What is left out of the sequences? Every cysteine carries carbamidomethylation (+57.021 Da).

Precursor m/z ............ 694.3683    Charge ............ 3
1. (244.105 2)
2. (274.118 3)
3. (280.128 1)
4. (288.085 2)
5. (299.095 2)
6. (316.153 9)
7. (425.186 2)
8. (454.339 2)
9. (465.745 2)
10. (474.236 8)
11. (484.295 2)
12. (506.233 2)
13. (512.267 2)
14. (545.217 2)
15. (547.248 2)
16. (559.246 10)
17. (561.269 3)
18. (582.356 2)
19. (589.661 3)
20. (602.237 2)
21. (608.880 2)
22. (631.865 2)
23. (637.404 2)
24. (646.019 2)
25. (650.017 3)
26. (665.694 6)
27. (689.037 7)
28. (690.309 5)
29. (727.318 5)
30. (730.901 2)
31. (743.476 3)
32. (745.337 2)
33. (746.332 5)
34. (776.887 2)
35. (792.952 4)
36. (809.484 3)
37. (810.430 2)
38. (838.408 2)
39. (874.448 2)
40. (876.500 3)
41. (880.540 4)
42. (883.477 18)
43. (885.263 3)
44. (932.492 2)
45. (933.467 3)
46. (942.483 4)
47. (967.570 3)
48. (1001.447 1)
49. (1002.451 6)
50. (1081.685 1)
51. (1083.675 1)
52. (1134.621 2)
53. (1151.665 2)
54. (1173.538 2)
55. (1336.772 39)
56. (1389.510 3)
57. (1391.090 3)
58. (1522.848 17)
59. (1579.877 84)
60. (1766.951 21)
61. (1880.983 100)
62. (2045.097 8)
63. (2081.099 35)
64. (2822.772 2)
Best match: SLDWGWGQAISHQLLK(+86.04)R - leaning
Measured neutral mass: 2080.083 Da
Ion assignments: 743.476 is y5, 880.540 is y6, 967.570 is y7, 484.295 is y7(2+), 1336.772 is y11, 1522.848 is y12, 1579.877 is y13, 883.477 is y14(2+), 1880.983 is y15, 316.153 is b3, 559.246 is b5, 745.337 is b6, 1001.447 is b9, 631.865 is y10-NH3(2+), 932.492 is y15-NH3(2+), 727.318 is b6-H2O, 838.408 is b15-NH3(2+), 2081.099 is parent, 545.217 is int. DWGW

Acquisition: Biological source: Mus musculus. Sample conditions: material: kidney. enzyme=trypsin. MS used: timsTOF Pro. Where isotope peaks gave a fragment's charge, it was converted to its singly charged m/z.